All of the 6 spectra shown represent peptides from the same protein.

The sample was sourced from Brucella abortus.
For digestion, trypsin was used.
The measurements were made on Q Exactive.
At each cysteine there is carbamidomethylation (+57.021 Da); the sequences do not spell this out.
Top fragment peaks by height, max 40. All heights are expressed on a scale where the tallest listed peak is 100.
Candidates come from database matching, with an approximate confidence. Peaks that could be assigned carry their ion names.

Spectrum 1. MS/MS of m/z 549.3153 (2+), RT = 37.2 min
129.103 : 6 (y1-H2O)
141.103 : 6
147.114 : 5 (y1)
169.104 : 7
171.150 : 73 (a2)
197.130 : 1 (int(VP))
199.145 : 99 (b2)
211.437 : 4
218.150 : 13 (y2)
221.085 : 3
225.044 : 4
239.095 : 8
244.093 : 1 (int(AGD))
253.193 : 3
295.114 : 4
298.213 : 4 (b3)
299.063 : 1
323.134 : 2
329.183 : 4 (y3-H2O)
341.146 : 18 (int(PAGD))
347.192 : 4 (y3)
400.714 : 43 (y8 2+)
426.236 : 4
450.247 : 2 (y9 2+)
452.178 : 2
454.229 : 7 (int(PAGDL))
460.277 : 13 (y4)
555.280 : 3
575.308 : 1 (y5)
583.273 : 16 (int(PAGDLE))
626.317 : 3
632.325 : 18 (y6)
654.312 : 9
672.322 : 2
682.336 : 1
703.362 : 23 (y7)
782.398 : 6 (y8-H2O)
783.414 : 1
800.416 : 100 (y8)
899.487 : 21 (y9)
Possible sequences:
- VVVPAGDLEAK, confident

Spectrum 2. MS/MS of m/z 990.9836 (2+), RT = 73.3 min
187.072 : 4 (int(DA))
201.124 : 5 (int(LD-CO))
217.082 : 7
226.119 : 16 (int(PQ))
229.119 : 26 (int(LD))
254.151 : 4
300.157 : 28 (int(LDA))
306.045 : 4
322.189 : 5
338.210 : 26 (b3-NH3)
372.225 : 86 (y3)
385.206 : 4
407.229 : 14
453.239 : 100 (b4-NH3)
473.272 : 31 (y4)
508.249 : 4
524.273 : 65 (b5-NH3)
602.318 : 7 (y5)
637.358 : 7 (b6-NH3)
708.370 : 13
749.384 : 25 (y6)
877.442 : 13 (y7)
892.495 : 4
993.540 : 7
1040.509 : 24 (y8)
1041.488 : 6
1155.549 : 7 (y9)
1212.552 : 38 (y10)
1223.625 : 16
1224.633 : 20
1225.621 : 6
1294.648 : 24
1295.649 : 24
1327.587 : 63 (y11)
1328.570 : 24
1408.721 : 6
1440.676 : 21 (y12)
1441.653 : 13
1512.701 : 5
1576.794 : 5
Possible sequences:
- QILDALDGDYQFETPQK, confident
Likely co-fragmented peptide: SEIQNLATETAISIGEFR, charge 2, m/z 990.01; its peaks: b2 217.082, y2 322.189, y6 708.370, y8 892.495, y9 993.540, y11 1223.625

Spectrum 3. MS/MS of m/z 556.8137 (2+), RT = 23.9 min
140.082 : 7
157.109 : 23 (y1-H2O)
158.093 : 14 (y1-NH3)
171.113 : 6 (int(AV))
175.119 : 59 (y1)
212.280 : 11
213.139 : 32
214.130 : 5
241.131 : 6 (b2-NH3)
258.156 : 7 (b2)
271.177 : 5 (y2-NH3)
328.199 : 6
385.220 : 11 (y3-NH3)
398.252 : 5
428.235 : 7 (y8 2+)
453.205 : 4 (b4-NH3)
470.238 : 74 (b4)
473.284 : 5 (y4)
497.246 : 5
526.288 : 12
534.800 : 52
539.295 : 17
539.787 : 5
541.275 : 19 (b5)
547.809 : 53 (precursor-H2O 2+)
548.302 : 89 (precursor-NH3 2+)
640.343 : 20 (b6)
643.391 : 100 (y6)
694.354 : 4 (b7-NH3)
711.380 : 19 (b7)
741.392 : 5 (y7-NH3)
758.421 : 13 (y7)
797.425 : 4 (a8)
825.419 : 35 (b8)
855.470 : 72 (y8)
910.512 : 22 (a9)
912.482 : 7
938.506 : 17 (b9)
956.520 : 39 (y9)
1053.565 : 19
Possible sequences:
- RTPDAVANLR, confident

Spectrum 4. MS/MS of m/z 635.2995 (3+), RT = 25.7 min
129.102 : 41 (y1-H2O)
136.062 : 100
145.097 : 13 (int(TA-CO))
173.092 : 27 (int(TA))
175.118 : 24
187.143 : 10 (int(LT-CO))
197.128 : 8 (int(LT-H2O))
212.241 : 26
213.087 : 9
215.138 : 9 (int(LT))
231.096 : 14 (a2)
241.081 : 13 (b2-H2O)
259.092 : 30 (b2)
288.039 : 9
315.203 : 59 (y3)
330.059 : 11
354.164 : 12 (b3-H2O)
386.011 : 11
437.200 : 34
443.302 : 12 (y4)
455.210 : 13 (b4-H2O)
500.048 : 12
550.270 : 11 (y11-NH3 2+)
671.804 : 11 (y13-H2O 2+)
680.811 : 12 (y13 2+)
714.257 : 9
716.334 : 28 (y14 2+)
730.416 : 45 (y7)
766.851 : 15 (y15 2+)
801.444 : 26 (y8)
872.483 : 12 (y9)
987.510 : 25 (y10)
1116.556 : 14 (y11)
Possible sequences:
- EELTAEDEDAASEAKPAK, confident

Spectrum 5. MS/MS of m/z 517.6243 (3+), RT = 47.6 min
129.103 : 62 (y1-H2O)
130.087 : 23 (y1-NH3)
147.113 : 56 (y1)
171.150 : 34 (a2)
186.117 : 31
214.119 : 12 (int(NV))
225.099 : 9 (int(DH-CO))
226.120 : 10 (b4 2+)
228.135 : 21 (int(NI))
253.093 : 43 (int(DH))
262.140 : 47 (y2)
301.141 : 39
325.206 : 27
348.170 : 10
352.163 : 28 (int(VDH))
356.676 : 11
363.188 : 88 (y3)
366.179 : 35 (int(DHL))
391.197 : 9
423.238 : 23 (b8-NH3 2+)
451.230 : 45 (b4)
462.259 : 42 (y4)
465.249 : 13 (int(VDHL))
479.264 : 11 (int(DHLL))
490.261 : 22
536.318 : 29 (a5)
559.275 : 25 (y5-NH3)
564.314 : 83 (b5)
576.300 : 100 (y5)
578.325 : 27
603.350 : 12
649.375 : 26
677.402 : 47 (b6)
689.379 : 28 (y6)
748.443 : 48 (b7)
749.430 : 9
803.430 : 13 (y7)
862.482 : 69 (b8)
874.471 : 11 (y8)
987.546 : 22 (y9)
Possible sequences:
- VVDHLLANINVTDK, confident

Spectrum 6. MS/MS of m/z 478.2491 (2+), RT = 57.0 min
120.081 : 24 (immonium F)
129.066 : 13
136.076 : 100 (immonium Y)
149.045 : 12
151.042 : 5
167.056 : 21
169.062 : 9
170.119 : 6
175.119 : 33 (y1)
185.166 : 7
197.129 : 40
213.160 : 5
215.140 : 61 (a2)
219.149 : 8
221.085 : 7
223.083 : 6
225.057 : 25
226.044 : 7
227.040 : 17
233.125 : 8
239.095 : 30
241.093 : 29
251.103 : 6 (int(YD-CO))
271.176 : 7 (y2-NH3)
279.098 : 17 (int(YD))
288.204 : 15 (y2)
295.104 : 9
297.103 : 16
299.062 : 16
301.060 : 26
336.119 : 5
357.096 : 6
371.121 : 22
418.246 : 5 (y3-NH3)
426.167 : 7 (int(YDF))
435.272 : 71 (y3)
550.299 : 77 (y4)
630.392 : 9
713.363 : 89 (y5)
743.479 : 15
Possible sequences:
- EIYDFLR, confident

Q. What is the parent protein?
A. Trigger factor (tig, Q57DK9).

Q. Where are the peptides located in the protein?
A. VVVPAGDLEAK (17-27), QILDALDGDYQFETPQK (295-311), EIYDFLR (396-402), RTPDAVANLR (403-412), VVDHLLANINVTDK (420-433), EELTAEDEDAASEAKPAK (438-455).

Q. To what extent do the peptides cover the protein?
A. Sequence coverage: 77/471 residues, 16%.